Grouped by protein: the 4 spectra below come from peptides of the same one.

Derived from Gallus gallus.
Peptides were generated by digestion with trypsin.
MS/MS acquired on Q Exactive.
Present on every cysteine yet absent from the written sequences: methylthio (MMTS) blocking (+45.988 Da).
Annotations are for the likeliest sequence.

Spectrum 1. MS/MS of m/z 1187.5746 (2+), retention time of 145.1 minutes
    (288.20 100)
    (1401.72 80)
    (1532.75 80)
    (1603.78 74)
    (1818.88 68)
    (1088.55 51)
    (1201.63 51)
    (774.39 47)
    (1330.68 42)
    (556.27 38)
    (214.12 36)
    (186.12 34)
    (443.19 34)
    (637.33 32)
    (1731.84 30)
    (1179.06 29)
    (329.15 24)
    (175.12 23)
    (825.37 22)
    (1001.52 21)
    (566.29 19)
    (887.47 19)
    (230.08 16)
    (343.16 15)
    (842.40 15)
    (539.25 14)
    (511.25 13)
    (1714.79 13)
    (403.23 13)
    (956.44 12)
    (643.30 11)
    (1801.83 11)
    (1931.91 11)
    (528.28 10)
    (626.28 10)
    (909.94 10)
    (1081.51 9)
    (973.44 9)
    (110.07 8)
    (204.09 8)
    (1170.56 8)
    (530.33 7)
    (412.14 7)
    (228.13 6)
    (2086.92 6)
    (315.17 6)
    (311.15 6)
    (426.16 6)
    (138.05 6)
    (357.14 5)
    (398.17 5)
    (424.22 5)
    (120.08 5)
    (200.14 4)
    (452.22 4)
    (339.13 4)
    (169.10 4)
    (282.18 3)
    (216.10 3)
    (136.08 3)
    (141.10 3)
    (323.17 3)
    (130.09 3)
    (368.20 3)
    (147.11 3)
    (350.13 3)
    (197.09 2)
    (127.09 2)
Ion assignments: y1 (175.12); y2 (288.20); y3 (403.23); y4 (566.29); y5 (637.33); y6 (774.39); y7 (887.47); y8 (1001.52); y9 (1088.55); y10 (1201.63); y11 (1330.68); y12 (1401.72); y13 (1532.75); y14 (1603.78); y15 (1731.84); y16 (1818.88); y16++ (909.94); b2 (214.12); b4 (443.19); b5 (556.27); b6 (643.30); b8 (842.40); b9 (973.44); y16-NH3 (1801.83); b2-NH3 (197.09); b4-NH3 (426.16); b5-NH3 (539.25); b6-NH3 (626.28); b8-NH3 (825.37); a5 (528.28); precursor-NH3++ (1179.06); internal NL-CO (200.14); internal SQ (216.10); internal NL (228.13); internal DN (230.08); internal NLS (315.17); internal DNL (343.16); internal AYN(+0.98) (350.13); Y immonium (136.08)
Leading candidate: NVDNLSQAMAELSNLHAYN(+0.98)LR
Est. probability: 0.99

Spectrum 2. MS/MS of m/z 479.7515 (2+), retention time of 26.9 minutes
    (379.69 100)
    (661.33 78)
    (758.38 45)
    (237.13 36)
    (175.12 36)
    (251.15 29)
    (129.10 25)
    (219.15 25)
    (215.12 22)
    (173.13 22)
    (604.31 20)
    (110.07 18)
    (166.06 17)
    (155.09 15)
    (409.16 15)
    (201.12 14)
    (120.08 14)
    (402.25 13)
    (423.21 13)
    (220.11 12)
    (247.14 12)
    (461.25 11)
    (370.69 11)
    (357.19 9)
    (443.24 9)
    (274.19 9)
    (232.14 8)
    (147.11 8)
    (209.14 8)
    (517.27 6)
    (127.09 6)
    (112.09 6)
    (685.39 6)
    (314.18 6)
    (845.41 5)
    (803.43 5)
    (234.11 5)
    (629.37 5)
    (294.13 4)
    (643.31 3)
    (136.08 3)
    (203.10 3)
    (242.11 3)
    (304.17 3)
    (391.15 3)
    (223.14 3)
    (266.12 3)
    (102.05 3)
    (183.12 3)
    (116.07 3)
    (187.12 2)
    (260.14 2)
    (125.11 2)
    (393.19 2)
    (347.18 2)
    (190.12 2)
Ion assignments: y1 (175.12); y2 (274.19); y3 (402.25); y4 (517.27); y5 (604.31); y6 (661.33); y7 (758.38); y7++ (379.69); y8 (845.41); y8++ (423.21); y6-H2O (643.31); y7-H2O++ (370.69); internal SPG (242.11); R-NH3 immonium (112.09)
Leading candidate: LSPGSDQVR
Est. probability: 0.99

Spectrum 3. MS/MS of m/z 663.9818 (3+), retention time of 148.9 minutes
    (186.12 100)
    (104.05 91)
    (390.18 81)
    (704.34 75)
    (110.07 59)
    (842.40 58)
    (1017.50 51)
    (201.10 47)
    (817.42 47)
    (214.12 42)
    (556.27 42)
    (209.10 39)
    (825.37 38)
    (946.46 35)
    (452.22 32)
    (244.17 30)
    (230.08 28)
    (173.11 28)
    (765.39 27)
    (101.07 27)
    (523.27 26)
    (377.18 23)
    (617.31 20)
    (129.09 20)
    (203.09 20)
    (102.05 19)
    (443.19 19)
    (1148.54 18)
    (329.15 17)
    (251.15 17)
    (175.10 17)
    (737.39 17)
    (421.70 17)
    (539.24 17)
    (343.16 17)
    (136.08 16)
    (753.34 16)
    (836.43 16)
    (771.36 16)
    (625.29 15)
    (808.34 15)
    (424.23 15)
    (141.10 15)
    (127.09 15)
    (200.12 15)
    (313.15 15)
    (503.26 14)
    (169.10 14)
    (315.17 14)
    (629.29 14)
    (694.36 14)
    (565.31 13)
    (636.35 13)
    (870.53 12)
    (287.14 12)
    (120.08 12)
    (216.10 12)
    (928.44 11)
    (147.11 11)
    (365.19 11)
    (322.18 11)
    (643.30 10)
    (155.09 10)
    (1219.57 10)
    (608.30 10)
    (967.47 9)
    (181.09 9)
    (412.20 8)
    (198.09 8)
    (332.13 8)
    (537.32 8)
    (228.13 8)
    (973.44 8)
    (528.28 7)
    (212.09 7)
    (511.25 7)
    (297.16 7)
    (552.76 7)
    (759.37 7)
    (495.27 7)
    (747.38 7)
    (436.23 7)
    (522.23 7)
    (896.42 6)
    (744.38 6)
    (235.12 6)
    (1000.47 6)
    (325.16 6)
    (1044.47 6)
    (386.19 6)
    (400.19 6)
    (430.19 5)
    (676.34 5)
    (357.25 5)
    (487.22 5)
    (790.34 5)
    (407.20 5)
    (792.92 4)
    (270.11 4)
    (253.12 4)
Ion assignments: y2 (253.12); y3 (390.18); y4 (503.26); y5 (617.31); y6 (704.34); y7 (817.42); y8 (946.46); y9 (1017.50); y10 (1148.54); y11 (1219.57); b2 (214.12); b3 (329.15); b4 (443.19); b5 (556.27); b6 (643.30); b7 (771.36); b8 (842.40); b9 (973.44); b10 (1044.47); y8-H2O (928.44); y9-NH3 (1000.47); b5-NH3 (539.24); b6-H2O (625.29); b7-H2O (753.34); b8-NH3 (825.37); b17-NH3++ (896.42); a2 (186.12); a5 (528.28); internal HA (209.10); internal SQ (216.10); internal NL (228.13); internal DN (230.08); internal LH (251.15); internal NLS (315.17); internal MAE (332.13); internal DNL (343.16); internal NLH (365.19); internal DNLS (430.19); internal NLHA (436.23); internal SNLH (452.22); Q immonium (101.07); E immonium (102.05); M immonium (104.05); H immonium (110.07); Y immonium (136.08)
Leading candidate: NVDNLSQAMAELSNLHAY
Est. probability: 0.99

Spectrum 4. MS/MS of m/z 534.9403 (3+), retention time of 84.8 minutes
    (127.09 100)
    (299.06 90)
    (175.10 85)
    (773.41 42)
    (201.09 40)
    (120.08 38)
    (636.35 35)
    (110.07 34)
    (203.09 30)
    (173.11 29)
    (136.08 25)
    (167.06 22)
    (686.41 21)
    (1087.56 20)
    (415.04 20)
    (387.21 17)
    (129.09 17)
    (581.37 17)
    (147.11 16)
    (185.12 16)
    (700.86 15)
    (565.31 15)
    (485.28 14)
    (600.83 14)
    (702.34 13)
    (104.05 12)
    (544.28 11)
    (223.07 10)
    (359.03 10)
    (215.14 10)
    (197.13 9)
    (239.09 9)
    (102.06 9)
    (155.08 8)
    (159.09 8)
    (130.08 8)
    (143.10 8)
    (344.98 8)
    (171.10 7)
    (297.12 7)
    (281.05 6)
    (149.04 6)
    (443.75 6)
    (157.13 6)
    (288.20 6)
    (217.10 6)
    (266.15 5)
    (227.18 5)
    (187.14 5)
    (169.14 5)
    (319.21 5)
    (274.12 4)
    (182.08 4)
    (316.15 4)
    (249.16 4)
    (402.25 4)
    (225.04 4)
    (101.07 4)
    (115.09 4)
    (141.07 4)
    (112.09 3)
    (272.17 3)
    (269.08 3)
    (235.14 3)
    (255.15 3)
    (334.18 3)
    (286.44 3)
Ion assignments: y2 (288.20); y3 (402.25); y4 (565.31); y5 (636.35); y6 (773.41); y6++ (387.21); y7++ (443.75); y9 (1087.56); y9++ (544.28); y10++ (600.83); y12++ (700.86); b3 (274.12); E immonium (102.06); M immonium (104.05); H immonium (110.07); R-NH3 immonium (112.09); Y immonium (136.08)
Leading candidate: AMAELSNLHAYNLR
Est. probability: 0.99

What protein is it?
Hemoglobin subunit alpha-D (HBAD, P02001).

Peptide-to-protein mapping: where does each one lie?
LSPGSDQVR (48-56), NVDNLSQAMAELSNLHAY (72-89), NVDNLSQAMAELSNLHAYNLR (72-92), AMAELSNLHAYNLR (79-92).

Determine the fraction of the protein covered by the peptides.
30 of 141 residues, which is 21%.